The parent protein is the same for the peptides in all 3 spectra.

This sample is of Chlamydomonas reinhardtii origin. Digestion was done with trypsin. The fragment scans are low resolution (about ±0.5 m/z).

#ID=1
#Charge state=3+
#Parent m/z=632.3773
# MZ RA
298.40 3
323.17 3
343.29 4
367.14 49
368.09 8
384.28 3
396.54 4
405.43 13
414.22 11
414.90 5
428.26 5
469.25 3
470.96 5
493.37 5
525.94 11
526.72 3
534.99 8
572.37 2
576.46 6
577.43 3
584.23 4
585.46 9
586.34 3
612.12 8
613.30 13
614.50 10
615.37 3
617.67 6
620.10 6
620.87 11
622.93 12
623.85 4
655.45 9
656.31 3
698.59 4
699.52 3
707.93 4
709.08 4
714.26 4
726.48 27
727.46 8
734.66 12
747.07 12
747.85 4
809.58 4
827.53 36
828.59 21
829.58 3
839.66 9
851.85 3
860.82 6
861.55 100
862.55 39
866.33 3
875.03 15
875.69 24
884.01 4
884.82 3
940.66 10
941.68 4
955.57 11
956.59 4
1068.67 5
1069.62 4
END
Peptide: RVQTQLTQLTAARPLAK
Confidence in the match: near certain
Competing matches: none in contention
Peak identities: 367.14 -> b3-NH3, 368.09 -> b3-NH3 13C, 384.28 -> b3, 405.43 -> y8-H2O^2+ or b7-H2O^2+, 414.22 -> b7^2+ or y8^2+, 525.94 -> b9-H2O^2+ or y10-H2O^2+, 585.46 -> y11^2+ or b10^2+, 612.12 -> b11-H2O^2+, 613.30 -> b5, 620.87 -> b11^2+, 655.45 -> y6, 726.48 -> y7 or b6, 734.66 -> b13^2+, 827.53 -> y8 or b7, 839.66 -> b15^2+, 875.03 -> b16^2+, 940.66 -> y9, 941.68 -> y9 13C, 955.57 -> b8, 956.59 -> b8 13C

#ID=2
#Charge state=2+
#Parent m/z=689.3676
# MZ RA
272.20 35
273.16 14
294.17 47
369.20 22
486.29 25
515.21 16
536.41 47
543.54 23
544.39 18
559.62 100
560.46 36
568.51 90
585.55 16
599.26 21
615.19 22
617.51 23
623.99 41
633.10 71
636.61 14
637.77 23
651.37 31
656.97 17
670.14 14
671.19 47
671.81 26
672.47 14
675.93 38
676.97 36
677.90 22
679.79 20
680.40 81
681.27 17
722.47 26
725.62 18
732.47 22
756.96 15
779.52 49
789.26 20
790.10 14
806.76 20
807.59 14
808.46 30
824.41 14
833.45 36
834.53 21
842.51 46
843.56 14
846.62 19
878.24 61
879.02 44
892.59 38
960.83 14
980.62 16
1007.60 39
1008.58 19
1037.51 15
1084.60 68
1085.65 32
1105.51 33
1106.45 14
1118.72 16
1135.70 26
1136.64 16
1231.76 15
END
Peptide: IEQDIKDLEFK
Confidence in the match: near certain
Competing matches: none in contention
Peak identities: 294.17 -> y2, 486.29 -> b4, 536.41 -> y4, 568.51 -> y9^2+, 599.26 -> b5, 633.10 -> y10^2+, 651.37 -> y5, 680.40 -> prec-H2O^2+, 779.52 -> y6, 824.41 -> b7-H2O, 842.51 -> b7, 843.56 -> b7 13C, 892.59 -> y7, 1007.60 -> y8, 1008.58 -> y8 13C, 1084.60 -> b9, 1085.65 -> b9 13C, 1135.70 -> y9, 1136.64 -> y9 13C, 1231.76 -> b10

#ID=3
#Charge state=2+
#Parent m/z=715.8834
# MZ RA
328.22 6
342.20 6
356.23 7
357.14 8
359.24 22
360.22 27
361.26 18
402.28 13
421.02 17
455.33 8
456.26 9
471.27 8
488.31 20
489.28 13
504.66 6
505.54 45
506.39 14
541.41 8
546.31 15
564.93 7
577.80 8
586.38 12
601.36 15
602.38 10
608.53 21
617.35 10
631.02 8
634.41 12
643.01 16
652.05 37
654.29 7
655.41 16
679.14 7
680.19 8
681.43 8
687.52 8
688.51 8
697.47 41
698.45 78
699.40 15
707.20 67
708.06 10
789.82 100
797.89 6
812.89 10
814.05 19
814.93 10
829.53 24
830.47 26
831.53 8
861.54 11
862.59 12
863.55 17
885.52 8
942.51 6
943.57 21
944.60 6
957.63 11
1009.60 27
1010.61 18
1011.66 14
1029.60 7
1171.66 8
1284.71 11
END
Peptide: GASSGNKDIINNLK
Confidence in the match: near certain
Competing matches: none in contention
Peak identities: 342.20 -> b5-H2O, 356.23 -> y3-H2O, 359.24 -> b8^2+, 360.22 -> b5, 456.26 -> b6-H2O, 471.27 -> y4-NH3, 488.31 -> y4, 564.93 -> y10^2+, 586.38 -> b12^2+, 601.36 -> y5, 608.53 -> y11^2+, 643.01 -> b13^2+ or y12-H2O^2+, 652.05 -> y12^2+, 687.52 -> y13^2+, 697.47 -> y6-NH3, 707.20 -> prec-H2O^2+, 829.53 -> y7, 830.47 -> b9, 831.53 -> b9 13C, 943.57 -> b10, 944.60 -> b10 13C, 957.63 -> y8, 1029.60 -> a11, 1171.66 -> b12, 1284.71 -> b13

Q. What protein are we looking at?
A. Uncharacterized protein (CHLRE_11g478800v5, A0A2K3D8I4).

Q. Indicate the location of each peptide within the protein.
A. GASSGNKDIINNLK (87-100), IEQDIKDLEFK (149-159), RVQTQLTQLTAARPLAK (172-188).

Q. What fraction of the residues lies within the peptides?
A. They account for 42 of the protein's 678 residues (6%).